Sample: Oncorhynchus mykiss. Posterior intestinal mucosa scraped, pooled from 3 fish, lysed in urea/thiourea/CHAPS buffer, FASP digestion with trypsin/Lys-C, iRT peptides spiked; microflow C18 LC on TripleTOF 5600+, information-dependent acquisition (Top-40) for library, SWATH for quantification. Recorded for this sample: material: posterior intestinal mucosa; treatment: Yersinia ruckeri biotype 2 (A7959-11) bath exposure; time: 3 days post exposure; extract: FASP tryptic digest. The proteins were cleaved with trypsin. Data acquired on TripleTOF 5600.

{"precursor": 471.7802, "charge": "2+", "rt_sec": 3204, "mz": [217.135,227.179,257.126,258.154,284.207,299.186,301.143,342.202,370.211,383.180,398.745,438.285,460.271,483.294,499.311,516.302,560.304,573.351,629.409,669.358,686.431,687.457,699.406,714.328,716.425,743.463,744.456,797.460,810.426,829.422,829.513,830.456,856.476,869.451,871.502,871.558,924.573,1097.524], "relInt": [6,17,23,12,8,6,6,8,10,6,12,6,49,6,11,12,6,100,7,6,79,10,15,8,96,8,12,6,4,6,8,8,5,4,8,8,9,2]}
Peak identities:
* 257.126 = b3+
* 370.211 = b4+
* 460.271 = y3+
* 483.294 = b5+
* 573.351 = y4+
* 686.431 = y5+
* 797.460 = y6-NH3+
* 871.502 = y7+
ID: AGQLIWVR (0.99)
PTMs: none | Monoisotopic mass: 941.5447 Da | Precursor mass error: +1.2 ppm | Intensity explained: 46% | Observed mass: 941.546 Da | Order not fixed by the main ion series: G2-Q3, W6-R8